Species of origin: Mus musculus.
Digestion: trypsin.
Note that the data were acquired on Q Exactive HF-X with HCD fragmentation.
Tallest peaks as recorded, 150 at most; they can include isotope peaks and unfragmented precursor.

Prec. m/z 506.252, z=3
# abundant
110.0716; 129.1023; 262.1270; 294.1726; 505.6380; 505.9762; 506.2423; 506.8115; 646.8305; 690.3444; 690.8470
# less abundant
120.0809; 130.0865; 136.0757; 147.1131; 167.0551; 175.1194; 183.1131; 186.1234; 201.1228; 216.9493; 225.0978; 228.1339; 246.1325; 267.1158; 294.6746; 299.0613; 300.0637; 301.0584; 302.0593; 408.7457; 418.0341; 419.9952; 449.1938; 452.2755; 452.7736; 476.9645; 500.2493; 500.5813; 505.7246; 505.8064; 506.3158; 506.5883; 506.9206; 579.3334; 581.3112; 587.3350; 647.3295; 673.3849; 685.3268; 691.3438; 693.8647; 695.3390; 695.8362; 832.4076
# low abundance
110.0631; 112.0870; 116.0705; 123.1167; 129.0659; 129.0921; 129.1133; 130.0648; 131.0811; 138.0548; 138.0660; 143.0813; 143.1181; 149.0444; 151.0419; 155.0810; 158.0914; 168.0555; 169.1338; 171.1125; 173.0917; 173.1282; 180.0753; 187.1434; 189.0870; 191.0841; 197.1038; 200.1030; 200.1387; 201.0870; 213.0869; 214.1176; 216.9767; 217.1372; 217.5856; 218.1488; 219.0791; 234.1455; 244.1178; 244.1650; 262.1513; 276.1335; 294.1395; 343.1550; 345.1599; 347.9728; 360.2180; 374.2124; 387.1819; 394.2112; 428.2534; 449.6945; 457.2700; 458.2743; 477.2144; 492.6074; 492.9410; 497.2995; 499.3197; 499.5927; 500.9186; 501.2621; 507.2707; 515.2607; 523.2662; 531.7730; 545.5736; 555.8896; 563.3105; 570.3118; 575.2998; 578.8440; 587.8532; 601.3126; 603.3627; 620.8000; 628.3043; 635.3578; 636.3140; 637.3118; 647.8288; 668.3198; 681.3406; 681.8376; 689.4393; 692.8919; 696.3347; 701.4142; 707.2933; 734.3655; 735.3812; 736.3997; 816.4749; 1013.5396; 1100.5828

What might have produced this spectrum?
HSMVNVFDGRAQR - confident, 99%

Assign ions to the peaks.
  175.12 y1 +R
  374.21 y3 +AQ
  587.34 y5 +GR
  294.17 y5++
  531.77 y9++
  581.31 y10++ +V
  646.83 y11++ +M
  690.34 y12++ +S
  225.10 b2 +HS
  668.32 b6
  158.09 y1-NH3
  570.31 y5-NH3
  685.33 y6-NH3
  832.41 y7-NH3
  523.27 y9-NH3++
  681.34 y12-H2O++
  197.10 a2
  500.25 parent-H2O+++
  345.16 MVN internal
  110.07 imm H
  112.09 imm R-NH3
  120.08 imm F
  129.11 imm R
  294.67 y5++ M+1
  500.58 parent-H2O+++ M+1
  500.92 parent-H2O+++ M+2
  647.33 y11++ M+1
  647.83 y11++ M+2
  681.84 y12-H2O++ M+1
  690.85 y12++ M+1
  691.34 y12++ M+2

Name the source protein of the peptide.
NHS-like protein 1 (Nhsl1, Q8CAF4), residues 628 to 640.

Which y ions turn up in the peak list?
y1, y3, y5, y9, y10, y11 and y12.

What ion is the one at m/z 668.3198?
m/z 668.3198 is identified as b6, representing the first 6 residues (HSMVNV), charge 1+.